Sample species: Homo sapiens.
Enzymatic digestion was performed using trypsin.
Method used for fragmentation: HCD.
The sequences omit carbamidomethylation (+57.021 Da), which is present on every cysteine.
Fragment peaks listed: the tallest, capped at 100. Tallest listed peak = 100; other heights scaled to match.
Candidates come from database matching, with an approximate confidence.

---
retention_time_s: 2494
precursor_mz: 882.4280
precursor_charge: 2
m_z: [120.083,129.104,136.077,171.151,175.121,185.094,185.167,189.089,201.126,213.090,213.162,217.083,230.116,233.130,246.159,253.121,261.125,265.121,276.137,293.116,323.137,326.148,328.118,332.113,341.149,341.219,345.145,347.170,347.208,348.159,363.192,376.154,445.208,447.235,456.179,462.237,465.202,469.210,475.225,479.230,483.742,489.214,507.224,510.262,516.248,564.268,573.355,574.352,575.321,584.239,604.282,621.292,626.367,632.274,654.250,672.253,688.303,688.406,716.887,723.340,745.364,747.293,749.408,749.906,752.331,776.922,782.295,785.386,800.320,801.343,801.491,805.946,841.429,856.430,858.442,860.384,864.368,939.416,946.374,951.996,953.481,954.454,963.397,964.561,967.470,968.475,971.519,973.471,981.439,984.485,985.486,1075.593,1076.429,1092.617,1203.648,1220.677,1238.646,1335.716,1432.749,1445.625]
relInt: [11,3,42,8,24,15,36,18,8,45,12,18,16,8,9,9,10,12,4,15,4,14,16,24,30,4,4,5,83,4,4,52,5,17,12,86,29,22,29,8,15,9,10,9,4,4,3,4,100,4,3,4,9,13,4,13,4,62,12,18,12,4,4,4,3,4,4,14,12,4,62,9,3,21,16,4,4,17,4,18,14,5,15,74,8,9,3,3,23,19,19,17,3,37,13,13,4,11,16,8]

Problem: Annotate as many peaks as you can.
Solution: y1 (175.121), y2 (246.159), y3 (347.208), y4 (462.237), y5 (575.321), y6 (688.406), y7 (801.491), y8 (964.561), y9 (1092.617), y10 (1220.677), y11 (1335.716), y12 (1432.749), y12++ (716.887), b2 (217.083), b3 (332.113), b6 (672.253), b7 (800.320), y4-NH3 (445.208), y9-NH3 (1075.593), y10-NH3 (1203.648), b6-H2O (654.250), b7-H2O (782.295), a2 (189.089), int. DP-CO (185.094), int. DP (213.090), int. DPD (328.118), int. PDQ (341.149), int. DPDQ (456.179), int. PDQQ (469.210), int. PDQQY (632.274), int. PDQQYL (745.364), Y immonium (136.077)

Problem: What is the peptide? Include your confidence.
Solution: SEDPDQQYLILN(deam)TAR - very high, 99%

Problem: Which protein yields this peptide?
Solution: Vacuolar protein sorting-associated protein 35 (VPS35, Q96QK1), residues 500 to 514.

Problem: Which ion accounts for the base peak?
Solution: Identity of m/z 575.321: y5 - the last 5 residues (LNTAR), charge 1+.